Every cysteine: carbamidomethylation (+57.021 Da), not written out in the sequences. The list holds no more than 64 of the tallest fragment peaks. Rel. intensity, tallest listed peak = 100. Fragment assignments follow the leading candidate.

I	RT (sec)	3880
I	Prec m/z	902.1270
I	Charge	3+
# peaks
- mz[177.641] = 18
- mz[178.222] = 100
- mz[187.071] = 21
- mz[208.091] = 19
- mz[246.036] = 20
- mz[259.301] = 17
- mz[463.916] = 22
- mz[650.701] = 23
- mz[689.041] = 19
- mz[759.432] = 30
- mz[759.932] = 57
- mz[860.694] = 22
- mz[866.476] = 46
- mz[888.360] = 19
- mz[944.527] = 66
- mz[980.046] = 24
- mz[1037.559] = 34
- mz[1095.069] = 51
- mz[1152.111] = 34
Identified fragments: y14++ 759.432; y16++ 866.476; y18++ 944.527; y19++ 980.046; y20++ 1037.559; y21++ 1095.069; b2 187.071
Ranked matches:
1) ADESLDDAGVVDGSLLTLVSVSRTER (fairly high, 90%)
Modifications: none | Monoisotopic mass: 2703.3563 Da | Precursor error: +1.1 ppm | Share of listed intensity explained: 42% | Stretches of unproven order: A1-D2, E3-L5, G9-V10, V11-D12, G13-R26

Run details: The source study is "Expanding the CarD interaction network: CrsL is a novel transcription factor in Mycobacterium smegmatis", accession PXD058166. The sample was sourced from Mycolicibacterium smegmatis. Protease for the digest: trypsin. These are HCD spectra acquired on Orbitrap Fusion Lumos.